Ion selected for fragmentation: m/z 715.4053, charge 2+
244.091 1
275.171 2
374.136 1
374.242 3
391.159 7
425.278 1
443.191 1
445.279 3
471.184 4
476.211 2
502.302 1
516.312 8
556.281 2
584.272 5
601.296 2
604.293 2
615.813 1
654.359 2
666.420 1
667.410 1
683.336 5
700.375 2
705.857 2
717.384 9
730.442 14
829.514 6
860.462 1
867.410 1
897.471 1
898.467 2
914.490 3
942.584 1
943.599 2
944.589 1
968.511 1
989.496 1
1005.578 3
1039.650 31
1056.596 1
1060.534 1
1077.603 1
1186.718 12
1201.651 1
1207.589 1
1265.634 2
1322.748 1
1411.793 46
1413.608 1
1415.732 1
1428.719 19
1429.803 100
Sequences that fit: {"QDFPLVK[hydroxyisobutyryl]AAVQK": "90%"}
Formula: C66H108N16O19; Theoretical neutral mass: 1428.7977 Da; Mass error: -1.1 ppm; Bond coverage: 9 of 11; Species: Mus musculus; Stretches of unproven order: Q1-D2, Q11-K12
Matched peaks: 275.171 -> y2 | 374.242 -> y3 | 445.279 -> y4 | 516.312 -> y5 | 730.442 -> y6 | 829.514 -> y7 | 942.584 -> y8 | 1039.650 -> y9 | 1186.718 -> y10 | 244.091 -> b2 | 391.159 -> b3 | 601.296 -> b5 | 700.375 -> b6 | 914.490 -> b7 | 374.136 -> b3-17 | 471.184 -> b4-17 | 584.272 -> b5-17 | 683.336 -> b6-17 | 897.471 -> b7-17 | 968.511 -> b8-17 | 1429.803 -> parent | 666.420 -> int. PLVK[hydroxyisobutyryl]AA

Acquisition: Sample source (organism): Mus musculus. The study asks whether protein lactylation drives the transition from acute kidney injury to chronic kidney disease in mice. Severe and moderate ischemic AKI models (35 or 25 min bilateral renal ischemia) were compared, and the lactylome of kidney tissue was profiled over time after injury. Sample conditions: material: kidney. Proteolysis: trypsin. Instrument | timsTOF Pro. Multiply charged fragments may be listed at their singly charged m/z, since the data were charge-deconvoluted.